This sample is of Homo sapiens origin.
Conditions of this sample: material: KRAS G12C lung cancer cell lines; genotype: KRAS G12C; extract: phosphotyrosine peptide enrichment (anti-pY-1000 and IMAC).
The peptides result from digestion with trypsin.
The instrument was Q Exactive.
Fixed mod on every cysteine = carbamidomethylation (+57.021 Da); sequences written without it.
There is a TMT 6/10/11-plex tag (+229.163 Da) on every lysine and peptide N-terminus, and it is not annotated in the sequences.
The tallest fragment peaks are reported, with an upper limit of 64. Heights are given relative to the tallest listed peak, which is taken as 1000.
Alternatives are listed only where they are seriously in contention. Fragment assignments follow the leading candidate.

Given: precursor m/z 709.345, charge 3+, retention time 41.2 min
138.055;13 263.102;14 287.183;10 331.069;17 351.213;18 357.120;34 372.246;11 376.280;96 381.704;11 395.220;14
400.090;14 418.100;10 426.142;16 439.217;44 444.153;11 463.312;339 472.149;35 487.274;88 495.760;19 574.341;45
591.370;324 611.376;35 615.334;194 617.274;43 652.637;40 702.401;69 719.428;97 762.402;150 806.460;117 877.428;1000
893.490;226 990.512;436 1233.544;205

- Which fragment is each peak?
  - y1 +K, 376.28
- y2 +S, 463.31
- y3 +Q, 591.37
- y4 +Q, 719.43
- y5 +S, 806.46
- y6 +S, 893.49
- b2 +AA, 372.25
- b3 +D, 487.27
- b4 +Q, 615.33
- b5 +F, 762.40
- b6 +D, 877.43
- b7 +I, 990.51
- b8 +Y(ph), 1233.54
- y3-NH3, 574.34
- y3-H2O(2+), 287.18
- y4-NH3, 702.40
- y4-H2O(2+), 351.21
- y5-NH3(2+), 395.22
- internal-FD, 263.10
- internal-Y(ph)S, 331.07
- internal-IY(ph), 357.12
- internal-Y(ph)SS-H2O, 400.09
- internal-Y(ph)SS, 418.10
- internal-IY(ph)S-H2O, 426.14
- internal-IY(ph)S, 444.15
- internal-DIY(ph), 472.15

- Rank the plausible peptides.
  AADQFDIY(ph)SSQQSK (confidence 0.99)

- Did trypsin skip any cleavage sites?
  Count: 0.